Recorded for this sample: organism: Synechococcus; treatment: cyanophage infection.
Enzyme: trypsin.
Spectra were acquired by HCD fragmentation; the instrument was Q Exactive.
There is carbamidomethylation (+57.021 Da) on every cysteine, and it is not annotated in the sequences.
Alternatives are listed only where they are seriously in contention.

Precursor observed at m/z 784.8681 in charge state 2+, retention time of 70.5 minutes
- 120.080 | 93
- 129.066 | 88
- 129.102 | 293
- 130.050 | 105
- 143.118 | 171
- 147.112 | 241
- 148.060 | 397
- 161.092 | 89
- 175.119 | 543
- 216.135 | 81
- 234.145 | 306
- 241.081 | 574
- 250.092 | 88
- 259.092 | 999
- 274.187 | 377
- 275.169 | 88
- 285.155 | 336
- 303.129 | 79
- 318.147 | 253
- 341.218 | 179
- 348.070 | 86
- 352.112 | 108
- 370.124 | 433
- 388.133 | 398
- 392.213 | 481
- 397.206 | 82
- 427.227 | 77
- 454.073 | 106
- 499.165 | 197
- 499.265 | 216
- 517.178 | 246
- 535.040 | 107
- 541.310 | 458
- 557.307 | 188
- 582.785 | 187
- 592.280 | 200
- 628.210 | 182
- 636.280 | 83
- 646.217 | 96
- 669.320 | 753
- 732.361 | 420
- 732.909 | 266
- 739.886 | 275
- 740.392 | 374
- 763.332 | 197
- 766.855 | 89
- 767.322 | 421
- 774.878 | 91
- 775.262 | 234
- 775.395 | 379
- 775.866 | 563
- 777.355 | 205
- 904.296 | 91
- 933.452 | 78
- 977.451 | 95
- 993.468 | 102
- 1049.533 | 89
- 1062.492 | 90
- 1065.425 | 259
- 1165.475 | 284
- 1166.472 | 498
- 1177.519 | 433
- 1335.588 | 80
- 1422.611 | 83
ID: RGQVEGQGVEDGTSK with a sodium ion in place of a proton (+21.982 Da); the site is not settled
ID confidence: 0.90
Precursor neutral mass: 1567.722 Da
Annotated peaks:
* 775.866 = precursor-H2O^2
* 392.213 = y4
* 1177.519 = b11
* 234.145 = y2
* 129.102 = y1-H2O
* 147.112 = y1
* 777.355 = b7
* 592.280 = b5
* 977.451 = y10
* 1062.492 = b10
* 1422.611 = b14
* 636.280 = y6
* 216.135 = y2-H2O
* 1335.588 = b13
* 933.452 = b9